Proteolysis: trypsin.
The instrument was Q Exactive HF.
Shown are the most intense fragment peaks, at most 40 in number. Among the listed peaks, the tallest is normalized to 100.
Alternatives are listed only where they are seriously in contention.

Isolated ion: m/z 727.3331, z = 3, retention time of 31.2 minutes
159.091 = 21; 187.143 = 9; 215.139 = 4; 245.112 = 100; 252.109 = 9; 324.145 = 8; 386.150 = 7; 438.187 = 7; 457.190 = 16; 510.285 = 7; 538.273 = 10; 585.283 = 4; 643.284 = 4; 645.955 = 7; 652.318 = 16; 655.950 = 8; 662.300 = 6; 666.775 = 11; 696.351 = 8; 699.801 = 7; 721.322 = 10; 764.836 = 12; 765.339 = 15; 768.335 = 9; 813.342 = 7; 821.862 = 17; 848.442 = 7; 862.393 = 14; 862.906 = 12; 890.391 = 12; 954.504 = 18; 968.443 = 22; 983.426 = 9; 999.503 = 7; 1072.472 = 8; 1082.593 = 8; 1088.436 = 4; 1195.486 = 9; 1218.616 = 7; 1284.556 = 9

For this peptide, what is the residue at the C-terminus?
E, that is, glutamate.

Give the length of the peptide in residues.
19 residues.

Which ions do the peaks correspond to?
y2 245.112, y4 457.190, y5 585.283, y11 1195.486, y12^2 666.775, y14^2 764.836, y15^2 821.862, y16^2 890.391, y17^2 983.426, y17^3 655.950, b2 215.139, b4 538.273, b5 652.318, b7 848.442, b15^2 862.393, b17^2 968.443, y15-NH3^2 813.342, a2 187.143, a4 510.285, prec-H2O^3 721.322, int. HN 252.109, int. WH 324.145, int. WHN 438.187, immonium W 159.091, y14^2+i 765.339

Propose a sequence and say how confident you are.
LTWHNPVHDDEGGHKPDPE (99%)